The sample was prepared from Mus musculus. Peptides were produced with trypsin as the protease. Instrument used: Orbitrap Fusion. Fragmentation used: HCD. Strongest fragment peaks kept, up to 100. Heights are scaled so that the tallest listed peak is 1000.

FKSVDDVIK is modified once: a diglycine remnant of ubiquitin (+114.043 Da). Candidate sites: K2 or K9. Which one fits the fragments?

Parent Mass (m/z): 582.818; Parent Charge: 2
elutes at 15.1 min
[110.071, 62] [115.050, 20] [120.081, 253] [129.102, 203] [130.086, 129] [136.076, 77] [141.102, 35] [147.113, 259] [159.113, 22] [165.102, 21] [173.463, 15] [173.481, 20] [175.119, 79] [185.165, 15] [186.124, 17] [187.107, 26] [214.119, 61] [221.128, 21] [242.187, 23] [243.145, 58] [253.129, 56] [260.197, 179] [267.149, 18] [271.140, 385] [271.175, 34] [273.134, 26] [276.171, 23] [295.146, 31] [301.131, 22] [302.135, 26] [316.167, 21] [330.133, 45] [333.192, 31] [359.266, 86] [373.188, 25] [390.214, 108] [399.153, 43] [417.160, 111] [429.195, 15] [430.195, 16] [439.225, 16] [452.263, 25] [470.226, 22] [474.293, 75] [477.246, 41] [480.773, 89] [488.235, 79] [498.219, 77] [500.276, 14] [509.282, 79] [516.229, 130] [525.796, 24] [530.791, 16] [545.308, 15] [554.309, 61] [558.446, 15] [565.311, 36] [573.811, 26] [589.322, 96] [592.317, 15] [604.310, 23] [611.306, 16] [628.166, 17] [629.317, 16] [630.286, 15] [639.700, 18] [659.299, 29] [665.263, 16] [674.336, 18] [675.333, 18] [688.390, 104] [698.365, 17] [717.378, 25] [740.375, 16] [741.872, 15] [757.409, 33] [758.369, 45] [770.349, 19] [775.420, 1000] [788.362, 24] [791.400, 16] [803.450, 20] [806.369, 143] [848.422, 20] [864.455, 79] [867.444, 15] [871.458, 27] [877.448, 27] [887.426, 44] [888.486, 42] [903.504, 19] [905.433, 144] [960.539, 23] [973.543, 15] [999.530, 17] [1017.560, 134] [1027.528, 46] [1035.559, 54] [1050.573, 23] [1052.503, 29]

y1 at 147.113, y2 at 260.197 and y7 at 775.420 will fit K2 but will not fit K9. The modification is on K2: FK(+114.04)SVDDVIK.

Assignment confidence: confident, 99%
Peak identities:
- immonium F, 120.081
- y1-H2O, 129.102
- y1-NH3, 130.086
- y1, 147.113
- int SV-CO, 159.113
- int SV, 187.107
- y2-H2O, 242.187
- y2, 260.197
- int SVD, 302.135
- int VDD, 330.133
- y3, 359.266
- b2-NH3, 373.188
- b2, 390.214
- int SVDD, 417.160
- int VDDV, 429.195
- y4, 474.293
- b3, 477.246
- y8-H2O(2+), 500.276
- y8(2+), 509.282
- p-H2O(2+), 573.811
- y5, 589.322
- y6, 688.390
- y7-H2O, 757.409
- y7, 775.420
- b6-H2O, 788.362
- b6, 806.369
- a7, 877.448
- b7-H2O, 887.426
- b7, 905.433
- y8, 1017.560